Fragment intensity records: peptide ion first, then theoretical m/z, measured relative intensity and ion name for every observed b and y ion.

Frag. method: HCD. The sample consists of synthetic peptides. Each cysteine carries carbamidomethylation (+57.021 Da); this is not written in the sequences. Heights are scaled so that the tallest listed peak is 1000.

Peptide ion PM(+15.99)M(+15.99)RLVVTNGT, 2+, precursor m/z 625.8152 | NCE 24
120.066;62 (y1)
177.087;188 (y2)
245.095;188 (b2)
291.130;250 (y3)
380.696;250 (b6^2)
392.178;500 (y4)
430.230;500 (b7^2)
480.754;500 (b8^2)
491.246;312 (y5)
537.775;1000 (b9^2)
566.286;1000 (b10^2)
661.316;125 (b5)
760.384;500 (b6)
859.453;812 (b7)
960.501;250 (b8)
1006.535;62 (y9)
1074.543;62 (b9)

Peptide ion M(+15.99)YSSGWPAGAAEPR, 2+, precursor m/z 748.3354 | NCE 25
272.172;130 (y2)
311.106;190 (b2)
384.704;20 (y8^2)
398.138;80 (b3)
401.214;30 (y3)
472.251;30 (y4)
477.743;10 (y9^2)
485.170;20 (b4)
542.192;30 (b5)
543.289;30 (y5)
600.310;80 (y6)
671.347;30 (y7)
728.271;170 (b6)
768.400;1000 (y8)
896.361;10 (b8)
954.479;100 (y9)
1011.501;140 (y10)
1024.419;10 (b10)
1098.533;170 (y11)
1185.565;220 (y12)
1224.499;20 (b12)
1348.628;20 (y13)

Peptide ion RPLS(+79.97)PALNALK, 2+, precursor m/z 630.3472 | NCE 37
147.113;1000 (y1)
254.161;610 (b2)
260.197;820 (y2)
331.234;150 (y3)
367.245;230 (b3)
445.277;170 (y4)
702.333;310 (b6)
726.451;270 (y7)
815.418;240 (b7)
929.460;210 (b8)
1000.498;170 (b9)
1113.582;110 (b10)

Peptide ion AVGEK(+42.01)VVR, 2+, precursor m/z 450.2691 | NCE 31
171.113;130 (b2)
175.119;90 (y1)
228.134;30 (b3)
272.184;40 (y4^2)
274.187;60 (y2)
357.177;80 (b4)
365.216;40 (y6^2)
373.256;100 (y3)
414.751;30 (y7^2)
543.361;180 (y4)
672.404;60 (y5)
729.425;1000 (y6)
828.494;20 (y7)

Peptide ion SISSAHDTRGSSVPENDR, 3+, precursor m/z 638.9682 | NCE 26
201.123;143 (b2)
609.297;500 (y11^2)
630.284;214 (y5)
643.310;143 (b13^2)
666.811;71 (y12^2)
698.310;143 (b7)
735.340;214 (y13^2)
770.859;143 (y14^2)
814.375;143 (y15^2)
857.891;1000 (y16^2)

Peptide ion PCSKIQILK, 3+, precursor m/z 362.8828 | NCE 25
147.113;410 (y1)
237.112;30 (b4^2)
258.091;190 (b2)
260.197;230 (y2)
293.655;70 (b5^2)
307.715;30 (y5^2)
345.123;70 (b3)
357.684;80 (b6^2)
371.763;40 (y6^2)
373.281;140 (y3)
414.226;300 (b7^2)
415.279;260 (y7^2)
470.768;70 (b8^2)
473.218;140 (b4)
495.294;1000 (y8^2)
501.340;170 (y4)
586.302;40 (b5)
614.424;150 (y5)
714.360;70 (b6)
742.519;50 (y6)
827.444;60 (b7)
829.551;20 (y7)

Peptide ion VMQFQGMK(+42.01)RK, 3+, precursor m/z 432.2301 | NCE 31
147.113;299 (y1)
231.116;377 (b2)
303.214;104 (y2)
331.194;65 (y5^2)
395.224;117 (y6^2)
468.758;532 (y7^2)
473.319;195 (y3)
532.787;286 (y8^2)
598.307;636 (y9^2)
604.360;130 (y4)
661.381;1000 (y5)
789.440;662 (y6)
936.508;610 (y7)
1064.567;39 (y8)

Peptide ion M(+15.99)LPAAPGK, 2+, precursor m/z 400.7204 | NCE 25
147.113;10 (y1)
261.127;240 (b2)
270.661;200 (y6^2)
301.187;280 (y3)
358.180;10 (b3)
372.224;60 (y4)
443.261;40 (y5)
500.254;10 (b5)
540.314;1000 (y6)
653.398;20 (y7)

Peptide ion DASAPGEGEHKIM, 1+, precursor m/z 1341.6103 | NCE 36
187.071;50 (b2)
263.142;10 (y2)
274.103;60 (b3)
345.140;40 (b4)
391.237;200 (y3)
442.193;140 (b5)
499.215;10 (b6)
528.296;620 (y4)
628.257;50 (b7)
657.339;50 (y5)
685.279;20 (b8)
714.360;270 (y6)
814.321;100 (b9)
843.403;60 (y7)
900.424;100 (y8)
951.380;380 (b10)
997.477;1000 (y9)
1068.514;130 (y10)
1079.475;1000 (b11)
1155.546;80 (y11)
1192.559;330 (b12)
1226.583;160 (y12)

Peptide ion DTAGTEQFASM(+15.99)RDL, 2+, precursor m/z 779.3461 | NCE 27
217.082;290 (b2)
247.129;30 (y2)
288.119;140 (b3)
345.140;250 (b4)
403.230;260 (y3)
446.188;250 (b5)
492.234;40 (y8^2)
550.265;230 (y4)
556.756;40 (y9^2)
575.231;150 (b6)
607.280;50 (y10^2)
635.790;150 (y11^2)
637.297;1000 (y5)
656.285;40 (b12^2)
671.309;330 (y12^2)
703.289;150 (b7)
708.334;1000 (y6)
713.799;80 (b13^2)
721.833;30 (y13^2)
850.358;160 (b8)
855.403;870 (y7)
921.395;110 (b9)
983.461;640 (y8)
1008.427;20 (b10)
1112.504;480 (y9)
1155.462;10 (b11)
1213.552;190 (y10)
1270.573;390 (y11)
1341.610;120 (y12)

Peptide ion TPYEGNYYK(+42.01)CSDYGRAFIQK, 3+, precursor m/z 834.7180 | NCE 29
147.113;660 (y1)
199.108;810 (b2)
268.166;20 (y4^2)
275.171;520 (y2)
362.171;640 (b3)
388.255;290 (y3)
491.214;530 (b4)
491.777;350 (y8^2)
535.324;140 (y4)
548.235;80 (b5)
579.759;40 (b9^2)
592.807;110 (y10^2)
606.361;90 (y5)
662.278;130 (b6)
672.822;270 (y11^2)
757.875;360 (y12^2)
762.462;40 (y6)
819.484;270 (y7)
825.341;190 (b7)
839.406;500 (y13^2)
920.938;330 (y14^2)
977.959;150 (y15^2)
982.547;430 (y8)
988.405;130 (b8)
1006.470;1000 (y16^2)
1057.949;90 (b17^2)
1070.991;450 (y17^2)
1097.574;170 (y9)
1114.491;180 (b18^2)
1158.510;130 (b9)
1184.606;360 (y10)
1344.636;390 (y11)
1514.742;170 (y12)
1677.805;40 (y13)